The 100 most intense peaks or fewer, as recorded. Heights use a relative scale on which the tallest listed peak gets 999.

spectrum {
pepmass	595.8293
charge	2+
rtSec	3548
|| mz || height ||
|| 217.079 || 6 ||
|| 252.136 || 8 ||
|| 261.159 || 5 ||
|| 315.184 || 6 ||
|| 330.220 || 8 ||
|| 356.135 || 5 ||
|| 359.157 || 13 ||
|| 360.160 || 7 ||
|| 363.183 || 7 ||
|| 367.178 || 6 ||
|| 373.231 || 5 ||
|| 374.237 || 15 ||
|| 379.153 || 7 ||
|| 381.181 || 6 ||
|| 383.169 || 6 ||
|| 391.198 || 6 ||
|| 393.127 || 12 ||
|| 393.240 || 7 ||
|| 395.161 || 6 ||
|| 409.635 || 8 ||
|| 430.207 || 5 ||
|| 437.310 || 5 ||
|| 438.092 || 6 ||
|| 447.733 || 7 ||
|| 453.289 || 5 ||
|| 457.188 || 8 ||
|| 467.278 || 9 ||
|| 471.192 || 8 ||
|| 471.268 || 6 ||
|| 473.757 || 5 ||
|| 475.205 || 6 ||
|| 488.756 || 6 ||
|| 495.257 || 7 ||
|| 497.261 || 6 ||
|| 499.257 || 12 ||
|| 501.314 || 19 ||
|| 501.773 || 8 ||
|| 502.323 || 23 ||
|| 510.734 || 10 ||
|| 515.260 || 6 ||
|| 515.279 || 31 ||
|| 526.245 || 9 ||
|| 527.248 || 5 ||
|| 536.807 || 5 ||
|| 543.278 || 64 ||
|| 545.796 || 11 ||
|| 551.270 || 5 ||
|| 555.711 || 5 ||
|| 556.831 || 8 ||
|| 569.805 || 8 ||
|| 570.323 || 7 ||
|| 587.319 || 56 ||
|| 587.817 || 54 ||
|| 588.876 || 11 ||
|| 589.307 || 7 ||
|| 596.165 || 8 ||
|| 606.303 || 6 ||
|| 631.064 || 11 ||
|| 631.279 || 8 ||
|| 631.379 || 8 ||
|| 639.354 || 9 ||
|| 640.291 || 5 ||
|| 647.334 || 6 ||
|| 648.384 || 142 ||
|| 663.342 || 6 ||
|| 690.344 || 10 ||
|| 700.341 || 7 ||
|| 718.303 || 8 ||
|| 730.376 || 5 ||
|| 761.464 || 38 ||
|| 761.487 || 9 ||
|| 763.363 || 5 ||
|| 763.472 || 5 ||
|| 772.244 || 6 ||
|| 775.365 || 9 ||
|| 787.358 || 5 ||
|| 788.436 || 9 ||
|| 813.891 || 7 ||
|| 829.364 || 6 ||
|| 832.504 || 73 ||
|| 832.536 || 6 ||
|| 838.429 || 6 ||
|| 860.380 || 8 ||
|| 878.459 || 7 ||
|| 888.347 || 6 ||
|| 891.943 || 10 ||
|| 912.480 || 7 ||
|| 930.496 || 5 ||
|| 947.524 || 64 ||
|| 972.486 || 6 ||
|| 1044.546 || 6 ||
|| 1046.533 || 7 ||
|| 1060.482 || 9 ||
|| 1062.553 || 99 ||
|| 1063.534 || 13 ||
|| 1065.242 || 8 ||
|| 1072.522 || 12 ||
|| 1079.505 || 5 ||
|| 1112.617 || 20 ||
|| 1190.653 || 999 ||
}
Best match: KDDAIFNVLR
Assignment confidence: 0.99
PTMs: none; Cleavages seen: 6 of 9; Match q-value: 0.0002; Precursor neutral mass: 1189.644 Da
Matched peaks: 501.31: y4 | 648.38: y5 | 761.46: y6 | 832.50: y7 | 947.52: y8 | 1062.55: y9 | 359.16: b3 | 543.28: b5 | 690.34: b6 | 930.50: y8-NH3 | 1044.55: y9-H2O | 526.25: b5-NH3 | 787.36: b7-NH3 | 515.28: a5 | 587.32: p-NH3(2+) | 1190.65: p | 360.16: b3 isotope | 527.25: b5-NH3 isotope | 587.82: p-NH3(2+) isotope

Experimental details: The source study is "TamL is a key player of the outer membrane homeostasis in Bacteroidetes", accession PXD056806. Sample from Flavobacterium johnsoniae. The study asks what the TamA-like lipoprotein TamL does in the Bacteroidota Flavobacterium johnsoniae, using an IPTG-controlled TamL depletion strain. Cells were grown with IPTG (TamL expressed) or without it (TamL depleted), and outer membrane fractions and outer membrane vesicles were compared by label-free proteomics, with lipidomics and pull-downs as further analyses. Experimental condition: medium: CYE medium. Proteins were cut into peptides with trypsin. Spectra from timsTOF Pro.